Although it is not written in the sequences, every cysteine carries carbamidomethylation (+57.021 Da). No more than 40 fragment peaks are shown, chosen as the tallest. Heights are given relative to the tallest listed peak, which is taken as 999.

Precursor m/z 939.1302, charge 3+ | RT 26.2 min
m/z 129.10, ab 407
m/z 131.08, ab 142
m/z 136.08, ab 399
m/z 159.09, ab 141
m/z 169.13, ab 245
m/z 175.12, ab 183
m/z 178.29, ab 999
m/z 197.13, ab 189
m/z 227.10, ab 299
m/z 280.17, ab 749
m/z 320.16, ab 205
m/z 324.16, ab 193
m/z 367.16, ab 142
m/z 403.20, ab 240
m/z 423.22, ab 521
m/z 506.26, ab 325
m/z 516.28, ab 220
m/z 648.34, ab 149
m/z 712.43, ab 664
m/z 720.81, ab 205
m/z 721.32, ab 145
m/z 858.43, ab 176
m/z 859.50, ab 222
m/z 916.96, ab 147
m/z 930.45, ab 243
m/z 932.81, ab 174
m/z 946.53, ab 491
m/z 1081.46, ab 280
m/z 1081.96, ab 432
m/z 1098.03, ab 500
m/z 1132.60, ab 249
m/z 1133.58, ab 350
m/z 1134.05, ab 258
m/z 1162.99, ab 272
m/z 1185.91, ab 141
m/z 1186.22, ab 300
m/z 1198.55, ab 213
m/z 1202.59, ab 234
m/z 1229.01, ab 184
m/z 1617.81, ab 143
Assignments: {"y7": 712.43, "y8 +F": 859.50, "y9 +S": 946.53, "y10 +W": 1132.60, "y15": 1617.81, "y20^2+": 1134.05, "b5": 648.34, "b9": 1198.55, "y1-H2O": 129.10, "b3-NH3": 403.20, "Y immonium": 136.08, "W immonium": 159.09}
Putative peptide: YKQEVYCNIPDATTWSFPNGALIK
Confidence in the match: 90%
Theoretical neutral mass: 2814.3687 Da | Error: +0.0 ppm | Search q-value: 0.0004 | From protein: Beta/gamma crystallin domain-containing protein 3 (Crybg3, Q80W49) | Species: Mus musculus | Measured neutral mass: 2814.369 Da

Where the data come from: Sample organism: Mus musculus. Sample conditions: material: chromatoid body from testis; genotype: control (Smg6 floxed, Ngn3-Cre negative); extract: DDX4 immunoprecipitation (chromatoid body isolation). The peptides come from proteins digested with trypsin. Fragmentation: HCD; instrument: LTQ Orbitrap Elite.